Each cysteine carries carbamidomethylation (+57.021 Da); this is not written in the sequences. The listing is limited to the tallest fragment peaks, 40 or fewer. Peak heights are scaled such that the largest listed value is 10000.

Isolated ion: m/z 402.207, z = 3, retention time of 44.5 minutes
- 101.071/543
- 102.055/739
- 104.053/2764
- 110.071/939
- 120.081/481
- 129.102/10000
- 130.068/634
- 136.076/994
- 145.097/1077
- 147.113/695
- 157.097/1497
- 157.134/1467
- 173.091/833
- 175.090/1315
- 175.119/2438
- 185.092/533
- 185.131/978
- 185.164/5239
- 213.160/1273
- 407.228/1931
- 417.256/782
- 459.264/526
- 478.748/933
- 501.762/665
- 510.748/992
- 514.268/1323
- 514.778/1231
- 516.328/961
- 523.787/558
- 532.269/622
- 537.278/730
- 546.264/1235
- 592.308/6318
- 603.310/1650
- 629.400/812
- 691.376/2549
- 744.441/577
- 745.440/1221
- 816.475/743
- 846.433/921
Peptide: MAGVDKAEIDR
Certainty: probable, 90%
Modified residues: none
Molecular formula: C49H85N15O18S
Bond coverage: 6 of 10
Identified fragments: 102.055 = imm(E), 104.053 = imm(M), 175.090 = a2, 175.119 = y1, 501.762 = y9++, 514.268 = y4-H2O, 532.269 = y4, 537.278 = y10++, 603.310 = y5, 846.433 = y7

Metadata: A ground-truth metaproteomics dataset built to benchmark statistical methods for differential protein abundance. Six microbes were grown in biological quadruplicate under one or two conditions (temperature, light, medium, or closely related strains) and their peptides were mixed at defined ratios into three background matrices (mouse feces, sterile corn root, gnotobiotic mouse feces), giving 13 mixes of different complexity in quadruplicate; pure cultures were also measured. Digestion protease: trypsin. Instrument: Orbitrap Exploris 480 (fragmentation by HCD).